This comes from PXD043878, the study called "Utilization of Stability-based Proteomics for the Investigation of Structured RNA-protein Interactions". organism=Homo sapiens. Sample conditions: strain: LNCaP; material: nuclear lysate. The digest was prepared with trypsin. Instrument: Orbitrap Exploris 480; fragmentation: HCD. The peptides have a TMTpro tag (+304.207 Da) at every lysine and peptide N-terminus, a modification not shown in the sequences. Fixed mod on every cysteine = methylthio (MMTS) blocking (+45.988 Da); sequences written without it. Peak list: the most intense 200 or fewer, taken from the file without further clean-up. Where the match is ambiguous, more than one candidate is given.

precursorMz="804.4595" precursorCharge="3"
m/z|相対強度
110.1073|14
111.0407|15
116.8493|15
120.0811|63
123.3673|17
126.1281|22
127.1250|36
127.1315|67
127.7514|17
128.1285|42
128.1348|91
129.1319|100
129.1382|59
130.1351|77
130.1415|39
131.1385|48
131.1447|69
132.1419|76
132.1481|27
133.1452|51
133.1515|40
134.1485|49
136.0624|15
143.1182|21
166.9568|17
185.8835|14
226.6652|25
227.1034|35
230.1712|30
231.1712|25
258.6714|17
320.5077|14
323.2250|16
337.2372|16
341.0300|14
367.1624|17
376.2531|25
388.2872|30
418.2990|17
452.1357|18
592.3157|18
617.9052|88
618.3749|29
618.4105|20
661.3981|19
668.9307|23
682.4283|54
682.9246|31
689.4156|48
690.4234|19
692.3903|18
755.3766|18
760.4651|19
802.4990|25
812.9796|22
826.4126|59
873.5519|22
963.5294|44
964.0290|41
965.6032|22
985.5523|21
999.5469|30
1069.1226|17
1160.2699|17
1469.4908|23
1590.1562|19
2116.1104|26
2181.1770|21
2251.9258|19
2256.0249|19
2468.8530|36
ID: AIEALKEFNEDGALAVL, confident
Calculated mass: 2410.3605 Da; Precursor mass error: -1.6 ppm; Cleavages seen: 9 of 16; From protein: Heterogeneous nuclear ribonucleoprotein Q (SYNCRIP, O60506); Protein positions: 61-77; Species: Homo sapiens; Observed mass: 2410.357 Da
Fragment ions: immonium F (120.0811), reporter (126.1281), reporter (127.1250), reporter (127.1315), reporter (128.1285), reporter (128.1348), reporter (129.1319), reporter (129.1382), reporter (130.1351), reporter (130.1415), reporter (131.1385), reporter (131.1447), reporter (132.1419), reporter (132.1481), reporter (133.1452), reporter (133.1515), reporter (134.1485), y2 (231.1712), b1 (376.2531), b6(2+) (617.9052), b3 (618.3749), b6(2+) 13C (618.4105), b7(2+) (682.4283), b7(2+) 13C (682.9246), b4 (689.4156), b4 13C (690.4234), b5 (802.4990), b9(2+) (812.9796), b12(2+) (963.5294), b12(2+) 13C (964.0290), b15 (2181.1770)